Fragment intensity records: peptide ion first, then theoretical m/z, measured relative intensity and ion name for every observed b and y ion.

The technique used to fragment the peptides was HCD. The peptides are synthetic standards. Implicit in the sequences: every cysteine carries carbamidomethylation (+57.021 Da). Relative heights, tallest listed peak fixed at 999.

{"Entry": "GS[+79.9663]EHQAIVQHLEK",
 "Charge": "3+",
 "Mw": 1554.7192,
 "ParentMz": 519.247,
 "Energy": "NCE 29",
 "data": {"147.113": [460, "y1"], "263.653": [200, "y4^2+"], "276.155": [150, "y2"], "327.682": [70, "y5^2+"], "377.216": [290, "y6^2+"], "389.239": [250, "y3"], "433.758": [130, "y7^2+"], "469.277": [120, "y8^2+"], "526.298": [669, "y4"], "601.836": [260, "y10^2+"], "654.357": [749, "y5"], "666.357": [70, "y11^2+"], "690.224": [150, "b6"], "753.425": [999, "y6"], "866.509": [150, "y7"]}}

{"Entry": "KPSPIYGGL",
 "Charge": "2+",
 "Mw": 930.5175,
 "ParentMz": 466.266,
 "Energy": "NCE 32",
 "data": {"132.102": [999, "y1"], "189.123": [669, "y2"], "226.155": [260, "b2"], "246.145": [240, "y3"], "313.187": [140, "b3"], "343.697": [40, "b6^2+"], "372.208": [50, "b7^2+"], "400.719": [10, "b8^2+"], "409.208": [210, "y4"], "410.240": [50, "b4"], "523.324": [679, "b5"], "619.345": [40, "y6"], "686.387": [400, "b6"], "706.377": [10, "y7"], "743.409": [370, "b7"], "800.430": [679, "b8"]}}

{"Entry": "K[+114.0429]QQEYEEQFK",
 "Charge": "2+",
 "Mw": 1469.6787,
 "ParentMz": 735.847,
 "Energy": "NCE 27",
 "data": {"147.113": [150, "y1"], "294.181": [300, "y2"], "371.204": [519, "b2"], "422.240": [160, "y3"], "499.262": [250, "b3"], "525.230": [30, "b7^2+"], "551.282": [240, "y4"], "589.260": [30, "b8^2+"], "614.778": [20, "y9^2+"], "628.305": [160, "b4"], "662.794": [40, "b9^2+"], "680.325": [260, "y5"], "791.368": [120, "b5"], "843.388": [410, "y6"], "920.411": [130, "b6"], "972.431": [430, "y7"], "1049.453": [110, "b7"], "1100.490": [999, "y8"], "1177.512": [150, "b8"], "1228.548": [200, "y9"], "1324.580": [80, "b9"]}}

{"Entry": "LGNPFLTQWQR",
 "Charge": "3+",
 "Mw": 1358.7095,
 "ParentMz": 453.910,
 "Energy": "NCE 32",
 "data": {"171.113": [130, "b2"], "175.119": [80, "y1"], "245.132": [110, "y3^2+"], "285.156": [50, "b3"], "303.178": [70, "y2"], "382.208": [10, "b4"], "489.257": [170, "y3"], "529.277": [999, "b5"], "538.288": [20, "y8^2+"], "617.315": [40, "y4"], "718.363": [50, "y5"], "831.447": [40, "y6"], "978.516": [30, "y7"], "1057.547": [150, "b9"], "1075.568": [10, "y8"]}}

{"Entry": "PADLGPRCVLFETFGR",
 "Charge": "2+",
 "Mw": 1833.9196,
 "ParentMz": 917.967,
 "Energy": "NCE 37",
 "data": {"169.097": [70, "b2"], "175.119": [180, "y1"], "232.140": [30, "y2"], "284.124": [370, "b3"], "379.209": [30, "y3"], "397.208": [30, "b4"], "480.257": [190, "y4"], "483.745": [20, "b9^2+"], "540.287": [70, "b10^2+"], "609.299": [30, "y5"], "691.356": [30, "y11^2+"], "707.383": [20, "b7"], "719.867": [70, "y12^2+"], "756.367": [80, "y6"], "776.409": [999, "y13^2+"], "833.922": [30, "y14^2+"], "869.452": [150, "y7"], "966.483": [30, "b9"], "968.520": [70, "y8"], "1079.567": [60, "b10"], "1128.551": [140, "y9"], "1226.635": [30, "b11"], "1355.678": [90, "b12"]}}